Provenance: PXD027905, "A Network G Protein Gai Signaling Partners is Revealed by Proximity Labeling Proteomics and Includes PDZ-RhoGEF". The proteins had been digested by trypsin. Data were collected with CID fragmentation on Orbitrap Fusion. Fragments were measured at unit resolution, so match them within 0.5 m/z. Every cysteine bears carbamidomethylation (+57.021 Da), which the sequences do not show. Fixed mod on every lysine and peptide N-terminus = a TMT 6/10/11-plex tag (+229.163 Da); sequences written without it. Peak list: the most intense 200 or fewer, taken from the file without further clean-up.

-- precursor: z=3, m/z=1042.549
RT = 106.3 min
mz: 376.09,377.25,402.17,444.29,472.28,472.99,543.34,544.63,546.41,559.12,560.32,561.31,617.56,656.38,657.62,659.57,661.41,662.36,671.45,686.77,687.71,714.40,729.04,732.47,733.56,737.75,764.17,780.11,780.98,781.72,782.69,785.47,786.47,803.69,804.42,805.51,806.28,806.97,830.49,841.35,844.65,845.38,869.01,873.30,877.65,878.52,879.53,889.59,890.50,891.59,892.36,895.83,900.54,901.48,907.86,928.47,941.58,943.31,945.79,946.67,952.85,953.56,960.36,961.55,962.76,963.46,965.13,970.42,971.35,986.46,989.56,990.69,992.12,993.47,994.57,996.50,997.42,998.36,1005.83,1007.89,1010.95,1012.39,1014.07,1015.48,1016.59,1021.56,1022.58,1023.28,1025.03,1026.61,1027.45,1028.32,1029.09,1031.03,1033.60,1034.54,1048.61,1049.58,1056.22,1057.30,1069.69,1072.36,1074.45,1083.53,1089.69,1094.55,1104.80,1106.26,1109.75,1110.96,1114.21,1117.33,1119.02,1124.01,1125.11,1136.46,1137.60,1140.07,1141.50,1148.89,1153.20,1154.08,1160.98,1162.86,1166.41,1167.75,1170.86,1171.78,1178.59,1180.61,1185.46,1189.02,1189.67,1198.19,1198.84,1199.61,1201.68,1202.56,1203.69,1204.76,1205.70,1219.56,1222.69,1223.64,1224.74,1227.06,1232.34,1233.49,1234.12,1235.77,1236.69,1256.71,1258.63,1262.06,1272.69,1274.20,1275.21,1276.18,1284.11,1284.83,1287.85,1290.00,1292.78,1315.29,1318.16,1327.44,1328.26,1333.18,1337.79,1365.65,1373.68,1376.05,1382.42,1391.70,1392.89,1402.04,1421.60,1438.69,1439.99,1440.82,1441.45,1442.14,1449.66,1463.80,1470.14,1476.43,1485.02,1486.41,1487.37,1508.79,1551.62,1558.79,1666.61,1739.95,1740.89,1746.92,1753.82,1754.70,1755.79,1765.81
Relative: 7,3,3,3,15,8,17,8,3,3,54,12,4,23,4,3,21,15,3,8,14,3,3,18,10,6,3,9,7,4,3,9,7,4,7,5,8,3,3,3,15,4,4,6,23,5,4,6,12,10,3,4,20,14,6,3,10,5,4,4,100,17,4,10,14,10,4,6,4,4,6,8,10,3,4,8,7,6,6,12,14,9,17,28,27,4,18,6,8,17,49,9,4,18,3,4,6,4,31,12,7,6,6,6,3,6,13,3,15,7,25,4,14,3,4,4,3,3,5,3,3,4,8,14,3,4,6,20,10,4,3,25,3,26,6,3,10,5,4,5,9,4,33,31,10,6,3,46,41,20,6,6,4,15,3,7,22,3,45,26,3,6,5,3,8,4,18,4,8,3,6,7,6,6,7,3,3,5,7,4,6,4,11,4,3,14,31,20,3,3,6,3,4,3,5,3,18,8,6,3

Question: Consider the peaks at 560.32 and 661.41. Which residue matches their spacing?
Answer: Gap of 101.09 observed, consistent with residue mass 101.05 for threonine (T).

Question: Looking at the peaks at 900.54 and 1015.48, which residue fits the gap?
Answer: The spacing of 114.94 matches aspartate (D), whose residue mass is 115.03.

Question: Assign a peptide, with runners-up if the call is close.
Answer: {"LEAIEDDSVKETDSSSASAATPSK": "near certain"}

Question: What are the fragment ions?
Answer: 560.32 y3; 661.41 y4; 732.47 y5; 890.50 y7; 961.55 y8; 1048.61 y9; 1222.69 y11; 1438.69 y13; 963.46 y15++; 1056.22 y17++; 1235.77 y20++; 472.28 b2; 543.34 b3; 656.38 b4; 785.47 b5; 900.54 b6; 1015.48 b7; 1201.68 b9; 1558.79 b10; 780.11 b10++; 844.65 b11++; 952.85 b13++; 1119.02 b17++; 1233.49 b20++; 1284.11 b21++; 714.40 y5-H2O; 1109.75 b17-H2O++; 444.29 a2; 561.31 y3 isotope; 733.56 y5 isotope; 901.48 b6 isotope; 1049.58 y9 isotope; 1202.56 b9 isotope; 1223.64 y11 isotope

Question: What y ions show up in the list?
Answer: y3, y4, y5, y7, y8, y9, y11, y13, y15, y17 and y20.